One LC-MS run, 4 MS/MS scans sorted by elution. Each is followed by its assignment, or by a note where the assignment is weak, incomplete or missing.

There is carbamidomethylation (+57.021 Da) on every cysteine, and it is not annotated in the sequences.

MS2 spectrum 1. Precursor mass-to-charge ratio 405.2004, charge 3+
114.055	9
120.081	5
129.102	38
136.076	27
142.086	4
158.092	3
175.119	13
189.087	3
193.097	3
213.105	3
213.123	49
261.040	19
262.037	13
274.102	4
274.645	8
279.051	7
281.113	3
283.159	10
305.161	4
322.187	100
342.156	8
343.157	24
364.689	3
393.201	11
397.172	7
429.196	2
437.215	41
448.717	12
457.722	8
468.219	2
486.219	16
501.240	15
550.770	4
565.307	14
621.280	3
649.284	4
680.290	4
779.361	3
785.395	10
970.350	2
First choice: (ac)-AVSEGYKDFR - confident, 99%
Share of listed intensity explained: 72%; Neutral mass: 1212.579 Da
Explained peaks: 175.12 y1, 322.19 y2, 437.22 y3, 565.31 y4, 283.16 y4^2, 364.69 y5^2, 785.40 y6, 393.20 y6^2, 457.72 y7^2, 501.24 y8^2, 550.77 y9^2, 114.06 b1, 213.12 b2, 429.20 b4, 486.22 b5, 649.28 b6, 158.09 y1-17, 305.16 y2-17, 274.65 y4-17^2, 448.72 y7-18^2, 274.10 SEG internal, 120.08 imm. F, 136.08 imm. Y

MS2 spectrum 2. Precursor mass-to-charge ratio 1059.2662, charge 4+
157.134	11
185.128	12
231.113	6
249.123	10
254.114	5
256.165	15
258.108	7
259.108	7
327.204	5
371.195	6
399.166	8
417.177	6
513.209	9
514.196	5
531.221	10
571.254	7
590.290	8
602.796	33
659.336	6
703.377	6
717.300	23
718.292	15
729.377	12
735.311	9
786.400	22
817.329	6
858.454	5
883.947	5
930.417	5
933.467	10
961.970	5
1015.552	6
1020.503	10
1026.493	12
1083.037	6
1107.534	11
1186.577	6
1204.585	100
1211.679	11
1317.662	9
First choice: EFGTNWPVYM(ox)TKPDGTYIVMTVQELLPSSFGPEDLQK - doubtful, 30%; EFGTNWPVYMTKPDGTYIVM(ox)TVQELLPSSFGPEDLQK - doubtful, 25%
The peaks do not settle the modification site.
Neutral mass: 4233.036 Da
Explained peaks (first sequence): 729.38 y6, 786.40 y7, 933.47 y8, 1020.50 y9, 1107.53 y10, 1204.59 y11, 602.80 y11^2, 1317.66 y12, 659.34 y12^2, 735.31 b6, 1186.58 y11-18, 259.11 b2-18, 417.18 b4-18, 531.22 b5-18, 717.30 b6-18, 249.12 a2, 258.11 QE internal, 327.20 TKP internal, 371.20 QEL internal

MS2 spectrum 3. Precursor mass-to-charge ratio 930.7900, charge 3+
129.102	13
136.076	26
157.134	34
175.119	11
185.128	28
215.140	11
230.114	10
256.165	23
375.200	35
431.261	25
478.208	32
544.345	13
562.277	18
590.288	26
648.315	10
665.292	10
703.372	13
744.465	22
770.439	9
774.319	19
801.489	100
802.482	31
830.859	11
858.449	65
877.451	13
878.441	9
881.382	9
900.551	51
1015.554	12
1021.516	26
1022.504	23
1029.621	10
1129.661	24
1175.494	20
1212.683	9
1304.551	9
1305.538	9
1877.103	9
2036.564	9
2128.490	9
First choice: ITNDAREDEMEENLTQVGSILGNLK with an M+1 precursor - fairly confident, 90%
Share of listed intensity explained: 39%; Neutral mass: 2789.348 Da (M+1 peak)
Explained peaks: 431.26 y4, 544.35 y5, 744.47 y7, 801.49 y8, 900.55 y9, 1129.66 y11, 215.14 b2, 1175.49 b10, 1304.55 b11, 774.32 b13^2, 830.86 b14^2, 881.38 b15^2, 129.10 y1-18

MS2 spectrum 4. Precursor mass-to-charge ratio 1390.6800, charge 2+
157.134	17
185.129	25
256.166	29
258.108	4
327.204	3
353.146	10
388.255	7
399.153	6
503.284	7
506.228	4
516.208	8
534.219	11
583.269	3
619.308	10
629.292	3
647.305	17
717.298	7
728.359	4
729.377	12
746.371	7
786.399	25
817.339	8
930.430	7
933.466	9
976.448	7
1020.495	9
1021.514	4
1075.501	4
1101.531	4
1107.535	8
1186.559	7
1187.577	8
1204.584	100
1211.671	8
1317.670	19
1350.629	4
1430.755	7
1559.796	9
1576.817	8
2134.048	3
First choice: PDGTYIVM(ox)TVQELLPSSFGPEDLQK - fairly confident, 90%
Share of listed intensity explained: 71%; Neutral mass: 2779.345 Da
Explained peaks: 388.26 y3, 503.28 y4, 729.38 y6, 786.40 y7, 933.47 y8, 1020.50 y9, 1107.54 y10, 1204.58 y11, 1317.67 y12, 1430.76 y13, 1559.80 y14, 534.22 b5, 647.31 b6, 746.37 b7, 1350.63 b12, 1186.56 y11-18, 353.15 b4-18, 516.21 b5-18, 629.29 b6-18, 728.36 b7-18, 976.45 b9-18, 1075.50 b10-18, 506.23 a5, 619.31 a6, 258.11 QE internal, 399.15 GPED internal, 583.27 PEDLQ internal

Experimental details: Species of origin: Homo sapiens. Digestion was done with trypsin. Tandem mass spectra were obtained by HCD.